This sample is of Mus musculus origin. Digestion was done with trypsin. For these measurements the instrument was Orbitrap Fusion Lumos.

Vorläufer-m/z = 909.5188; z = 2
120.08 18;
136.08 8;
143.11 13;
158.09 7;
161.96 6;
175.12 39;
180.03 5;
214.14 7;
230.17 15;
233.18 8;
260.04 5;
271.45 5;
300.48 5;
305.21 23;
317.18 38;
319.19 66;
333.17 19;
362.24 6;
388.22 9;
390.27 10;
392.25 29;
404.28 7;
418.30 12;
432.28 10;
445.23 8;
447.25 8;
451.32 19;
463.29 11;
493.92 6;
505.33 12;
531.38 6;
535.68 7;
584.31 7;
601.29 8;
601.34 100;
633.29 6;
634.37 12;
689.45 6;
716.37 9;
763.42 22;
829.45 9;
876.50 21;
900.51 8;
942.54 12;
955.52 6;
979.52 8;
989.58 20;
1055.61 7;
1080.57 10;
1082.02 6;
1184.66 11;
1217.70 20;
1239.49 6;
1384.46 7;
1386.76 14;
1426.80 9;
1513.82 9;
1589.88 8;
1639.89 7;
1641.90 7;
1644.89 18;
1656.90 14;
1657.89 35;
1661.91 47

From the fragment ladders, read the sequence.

Precursor: m/z 909.5188; charge: 2+; neutral mass: 1817.023 Da.

y ions read from the C-terminal end; the starting point is water plus a proton (19.018):
y1 175.12: +156.10 = R
y ion 601.34: +426.22 = a gap, left open
y ion 716.37: +115.03 = D
y ion 829.45: +113.08 = L/I
y ion 942.54: +113.09 = L/I
y ion 1055.61: +113.07 = L/I
y ion 1184.66: +129.05 = E
y ion 1426.80: +242.14 = possibly E + L/I (order not shown)
End of the y ladder to MH+: 391.23 = S with the terminal +304.21

The b series goes from the N-terminus, and its starting value is a proton (1.007):
b1 392.25: +391.24 = S with the terminal +304.21
b2 505.33: +113.08 = L/I
b3 634.37: +129.04 = E
b4 763.42: +129.05 = E
b5 876.50: +113.08 = L/I
b6 989.58: +113.08 = L/I
b8 1217.70: +228.12 = possibly D + L/I, or E + V (order not shown)

What the steps support is [TMTpro]-SLEELLLD<426.22>R; they leave the rest open. L = Leu or Ile.

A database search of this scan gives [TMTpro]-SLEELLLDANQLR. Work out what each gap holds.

- ANQL: calculated 426.223, observed 426.22
The whole peptide comes to 1817.022 Da, against 1817.023 measured.

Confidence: 0.99
What each peak is: 158.09 (y1-NH3); 175.12 (y1); 305.21 (intact tag); 392.25 (b1); 505.33 (b2); 584.31 (y5-NH3); 601.34 (y5); 634.37 (b3); 716.37 (y6); 763.42 (b4); 829.45 (y7); 876.50 (b5); 900.51 (precursor-H2O²⁺); 942.54 (y8); 989.58 (b6); 1055.61 (y9); 1184.66 (y10); 1217.70 (b8); 1426.80 (y12)